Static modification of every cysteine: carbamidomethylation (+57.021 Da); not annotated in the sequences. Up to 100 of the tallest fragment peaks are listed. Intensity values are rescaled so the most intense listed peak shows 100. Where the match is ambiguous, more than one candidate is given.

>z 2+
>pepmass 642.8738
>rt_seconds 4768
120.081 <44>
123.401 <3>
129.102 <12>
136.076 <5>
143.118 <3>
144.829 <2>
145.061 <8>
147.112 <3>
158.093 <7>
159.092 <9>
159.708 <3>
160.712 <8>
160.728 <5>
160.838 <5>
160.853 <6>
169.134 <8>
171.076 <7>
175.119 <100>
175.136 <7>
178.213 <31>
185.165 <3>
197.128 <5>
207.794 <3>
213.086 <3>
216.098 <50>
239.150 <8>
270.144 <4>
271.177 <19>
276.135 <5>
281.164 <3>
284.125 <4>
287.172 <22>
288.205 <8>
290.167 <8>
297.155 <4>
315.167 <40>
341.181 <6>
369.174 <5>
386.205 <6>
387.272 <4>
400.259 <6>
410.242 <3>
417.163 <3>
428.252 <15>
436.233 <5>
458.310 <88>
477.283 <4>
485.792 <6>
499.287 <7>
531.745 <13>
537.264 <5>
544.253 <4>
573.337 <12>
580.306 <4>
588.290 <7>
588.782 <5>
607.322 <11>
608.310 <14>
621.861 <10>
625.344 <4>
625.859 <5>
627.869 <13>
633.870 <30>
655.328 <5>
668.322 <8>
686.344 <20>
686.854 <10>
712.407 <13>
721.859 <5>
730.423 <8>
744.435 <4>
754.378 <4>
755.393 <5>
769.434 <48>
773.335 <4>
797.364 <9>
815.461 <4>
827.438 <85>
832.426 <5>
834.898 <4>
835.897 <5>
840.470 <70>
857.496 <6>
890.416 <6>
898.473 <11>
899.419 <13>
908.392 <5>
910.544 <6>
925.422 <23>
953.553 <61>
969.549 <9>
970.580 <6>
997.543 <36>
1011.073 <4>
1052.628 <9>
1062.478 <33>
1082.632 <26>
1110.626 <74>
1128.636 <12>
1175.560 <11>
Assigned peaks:
175.119,y1
458.310,y4
827.438,b9
1110.626,b12
840.470,y8-NH3
953.553,y9-NH3
216.098,b3
769.434,y7-NH3
315.167,b4
997.543,b11
633.870,precursor-H2O++
1082.632,a12
287.172,a4
271.177,y2-NH3
428.252,b5
712.407,b8
573.337,y5
898.473,b10
969.549,a11
1052.628,y10-NH3
288.205,y2
145.061,b2
158.093,y1-NH3
499.287,b6
485.792,y9++
400.259,a5
857.496,y8
970.580,y9
387.272,y3
477.283,y9-NH3++
297.155,b4-H2O
410.242,b5-H2O
Candidates, best first:
#1 SGAVLAGRDAVLR [99%]
Mods: none; Theoretical neutral mass: 1283.7310 Da; Explained intensity: 62%; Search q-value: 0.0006; Cleavage: one end was not made by the enzyme; Stretches of unproven order: S1-G2, G7-R8

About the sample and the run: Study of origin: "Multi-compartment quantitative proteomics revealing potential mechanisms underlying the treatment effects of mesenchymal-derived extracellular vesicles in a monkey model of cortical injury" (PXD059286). The sample was taken from Macaca mulatta. The sample: material: depleted plasma; health: cortical injury of primary motor cortex; time: 14 days after injury (before second infusion). The proteins underwent trypsin digestion. Instrument: Orbitrap Fusion Lumos; fragmentation: HCD.